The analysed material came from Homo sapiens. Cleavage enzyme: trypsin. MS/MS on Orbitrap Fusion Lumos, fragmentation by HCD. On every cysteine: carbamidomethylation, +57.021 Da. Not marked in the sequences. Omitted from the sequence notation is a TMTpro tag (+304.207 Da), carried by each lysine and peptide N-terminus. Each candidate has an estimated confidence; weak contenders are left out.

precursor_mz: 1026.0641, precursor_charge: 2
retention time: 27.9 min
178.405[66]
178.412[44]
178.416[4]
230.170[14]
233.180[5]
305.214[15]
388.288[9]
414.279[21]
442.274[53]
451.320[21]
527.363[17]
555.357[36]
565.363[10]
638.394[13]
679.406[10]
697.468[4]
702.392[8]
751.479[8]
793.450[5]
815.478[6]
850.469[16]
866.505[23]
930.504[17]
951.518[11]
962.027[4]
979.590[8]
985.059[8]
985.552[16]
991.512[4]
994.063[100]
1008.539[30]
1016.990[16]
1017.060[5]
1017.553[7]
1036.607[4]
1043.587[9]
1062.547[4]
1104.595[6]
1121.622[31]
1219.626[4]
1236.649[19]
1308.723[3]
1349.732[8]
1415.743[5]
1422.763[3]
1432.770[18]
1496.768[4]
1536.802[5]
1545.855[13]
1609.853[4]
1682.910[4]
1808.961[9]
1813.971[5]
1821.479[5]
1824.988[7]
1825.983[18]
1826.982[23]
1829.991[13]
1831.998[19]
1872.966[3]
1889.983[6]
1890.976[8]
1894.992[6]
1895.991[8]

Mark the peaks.
m/z 451.32: y1 +K
m/z 565.36: y2 +N
m/z 679.41: y3 +N
m/z 793.45: y4 +N
m/z 850.47: y5 +G
m/z 951.52: y6 +T
m/z 1008.54: y7 +G
m/z 1121.62: y8 +L
m/z 1236.65: y9 +D
m/z 1349.73: y10 +I
m/z 1496.77: y11 +M(+15.99)
m/z 1609.85: y12 +I
m/z 442.27: b1 +H
m/z 555.36: b2 +I
m/z 702.39: b3 +M(+15.99)
m/z 815.48: b4 +I
m/z 930.50: b5 +D
m/z 1043.59: b6 +L
m/z 991.51: y7-NH3
m/z 1104.60: y8-NH3
m/z 1219.63: y9-NH3
m/z 1432.77: y11-CH4SO
m/z 1545.86: y12-CH4SO
m/z 638.39: b3-CH4SO
m/z 751.48: b4-CH4SO
m/z 866.51: b5-CH4SO
m/z 979.59: b6-CH4SO
m/z 1036.61: b7-CH4SO
m/z 1308.72: b10-CH4SO
m/z 1422.76: b11-CH4SO
m/z 1536.80: b12-CH4SO
m/z 414.28: a1
m/z 527.36: a2
m/z 994.06: p-CH4SO(2+)
m/z 1017.06: p-H2O(2+)
m/z 1017.55: p-NH3(2+)
m/z 305.21: tag ion

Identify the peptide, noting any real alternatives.
HIM(+15.99)IDLGTGNNNK
Estimated confidence: confident

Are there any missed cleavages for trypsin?
Count: 0.

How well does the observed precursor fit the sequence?
The deviation from the calculated m/z of 1026.0636 is +0.5 ppm.

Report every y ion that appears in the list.
y1, y2, y3, y4, y5, y6, y7, y8, y9, y10, y11 and y12.